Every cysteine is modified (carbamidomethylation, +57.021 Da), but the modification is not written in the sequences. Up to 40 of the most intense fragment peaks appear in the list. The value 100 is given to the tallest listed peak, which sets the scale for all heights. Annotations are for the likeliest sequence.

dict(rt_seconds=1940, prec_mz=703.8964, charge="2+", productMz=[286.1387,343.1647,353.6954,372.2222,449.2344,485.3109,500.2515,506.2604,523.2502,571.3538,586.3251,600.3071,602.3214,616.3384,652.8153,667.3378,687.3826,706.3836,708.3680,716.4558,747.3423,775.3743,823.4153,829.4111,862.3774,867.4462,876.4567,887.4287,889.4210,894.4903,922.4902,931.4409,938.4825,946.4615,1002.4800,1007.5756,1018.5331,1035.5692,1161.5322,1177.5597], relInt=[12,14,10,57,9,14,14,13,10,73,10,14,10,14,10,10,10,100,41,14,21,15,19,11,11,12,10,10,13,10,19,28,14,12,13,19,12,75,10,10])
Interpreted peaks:
* 372.2222 = y3 +PQK
* 485.3109 = y4 +L
* 823.4153 = b7
* 922.4902 = b8 +V
* 1035.5692 = b9 +L
* 1018.5331 = b9-NH3
* 894.4903 = a8
* 1007.5756 = a9
Suggested sequence: GFDLRPHVLPQK
Assignment confidence: 90%
Chemical formula: C65H103N19O16
Calculated monoisotopic mass: 1405.7830 Da
Error: -3.4 ppm
Precursor neutral mass: 1405.778 Da

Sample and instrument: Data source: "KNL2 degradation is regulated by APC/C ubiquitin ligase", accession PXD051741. The sample under study is from Arabidopsis thaliana. The sample: extract: IgG bead affinity purification, in-gel tryptic digest. Enzyme: trypsin. The data come from maXis.